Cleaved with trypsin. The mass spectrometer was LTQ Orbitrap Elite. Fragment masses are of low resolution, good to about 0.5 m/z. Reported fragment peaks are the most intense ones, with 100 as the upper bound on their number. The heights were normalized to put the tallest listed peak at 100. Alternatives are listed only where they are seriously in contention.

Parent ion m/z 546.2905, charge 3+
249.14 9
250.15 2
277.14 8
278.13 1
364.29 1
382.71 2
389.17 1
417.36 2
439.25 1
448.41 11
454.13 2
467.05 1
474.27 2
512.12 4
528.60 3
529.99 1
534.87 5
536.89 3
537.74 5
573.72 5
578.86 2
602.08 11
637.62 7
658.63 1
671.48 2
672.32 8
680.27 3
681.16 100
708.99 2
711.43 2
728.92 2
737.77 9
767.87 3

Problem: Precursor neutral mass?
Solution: Computed: 1635.850 Da. Method: (m/z − 1.00728) × 3.

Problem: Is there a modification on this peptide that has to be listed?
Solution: Yes, it has a SILAC label on K12 and a heavy SILAC label on R14.

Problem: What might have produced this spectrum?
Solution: YLSAGPTLQYDK(+4)DR(+6) - confident, 99%

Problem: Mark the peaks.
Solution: 249.14 = a2; 277.14 = b2; 448.41 = y12-H2O+++; 602.08 = y10++; 637.62 = y11++; 681.16 = y12++; 737.77 = y13++

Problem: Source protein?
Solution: Vang-like protein 1 (VANGL1, Q8TAA9), residues 444 to 457.

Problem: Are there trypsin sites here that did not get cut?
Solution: No missed sites.